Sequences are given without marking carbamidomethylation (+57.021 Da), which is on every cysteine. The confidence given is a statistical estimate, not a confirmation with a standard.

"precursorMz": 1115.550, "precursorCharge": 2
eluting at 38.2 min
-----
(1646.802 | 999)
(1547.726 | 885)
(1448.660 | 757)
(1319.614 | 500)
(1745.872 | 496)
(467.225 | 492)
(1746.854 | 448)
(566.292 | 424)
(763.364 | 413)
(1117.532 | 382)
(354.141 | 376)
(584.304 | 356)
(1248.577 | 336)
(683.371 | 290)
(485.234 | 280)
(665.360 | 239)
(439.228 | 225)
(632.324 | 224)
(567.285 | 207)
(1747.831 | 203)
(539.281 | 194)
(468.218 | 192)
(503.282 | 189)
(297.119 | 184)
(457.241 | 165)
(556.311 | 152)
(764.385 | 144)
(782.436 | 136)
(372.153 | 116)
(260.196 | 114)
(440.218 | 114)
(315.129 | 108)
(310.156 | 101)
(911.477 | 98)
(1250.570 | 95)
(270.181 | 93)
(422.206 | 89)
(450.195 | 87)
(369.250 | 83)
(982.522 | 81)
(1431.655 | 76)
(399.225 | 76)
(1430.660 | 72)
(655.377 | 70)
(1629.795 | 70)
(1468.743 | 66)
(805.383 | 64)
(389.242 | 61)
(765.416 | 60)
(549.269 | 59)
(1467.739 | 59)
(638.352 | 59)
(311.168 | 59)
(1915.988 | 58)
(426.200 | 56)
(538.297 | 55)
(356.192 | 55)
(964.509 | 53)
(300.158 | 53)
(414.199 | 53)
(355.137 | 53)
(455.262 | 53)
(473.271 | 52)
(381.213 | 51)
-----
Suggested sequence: EGQGLVVVEAMK[+226.0776]MENELK
P(correct): 0.90
Chemical formula: C95H160N24O31S3
Explained intensity: 79%
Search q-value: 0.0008
Source protein: Acetyl-CoA carboxylase biotin carboxyl carrier protein subunit (BHS09_05700, A0AAE6FWP3)
Protein positions: 124-141
Protein's organism: Myxococcus xanthus
Observed mass: 2229.085 Da
Order not shown by the fragments: E1-Q3, L17-K18
Identified fragments:
260.20 y(2)+
270.18 internal GLV
297.12 b(3)-H2O+
315.13 b(3)+
354.14 b(4)-H2O+
356.19 internal GQGL
369.25 internal GLVV
372.15 b(4)+
389.24 y(3)+
399.23 internal VVEA
457.24 a(5)+
467.23 b(5)-H2O+
485.23 b(5)+
503.28 y(4)+
556.31 a(6)+
566.29 b(6)-H2O+
567.29 b(6)-NH3+
584.30 b(6)+
632.32 y(5)+
655.38 a(7)+
665.36 b(7)-H2O+
683.37 b(7)+
763.36 y(6)+
765.42 b(8)-NH3+
782.44 b(8)+
911.48 b(9)+
964.51 b(10)-H2O+
982.52 b(10)+
1117.53 y(7)+
1248.58 y(8)+
1319.61 y(9)+
1430.66 y(10)-H2O+
1431.66 y(10)-H2O+ M+1
1448.66 y(10)+
1467.74 b(12)+
1468.74 b(12)+ M+1
1547.73 y(11)+
1646.80 y(12)+
1745.87 y(13)+
1915.99 y(15)+

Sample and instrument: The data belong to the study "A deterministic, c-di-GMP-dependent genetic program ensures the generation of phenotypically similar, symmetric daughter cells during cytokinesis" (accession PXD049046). organism=Myxococcus xanthus. Sample details: material: cells; treatment: biotin 100 µM and cephalexin 35 µg/ml; time: 4 h; medium: 1% CTT liquid medium; extract: streptavidin enrichment of biotinylated proteins, on-bead tryptic digest. Cleavage enzyme: trypsin. Spectra from Orbitrap Exploris 480, fragmentation method HCD.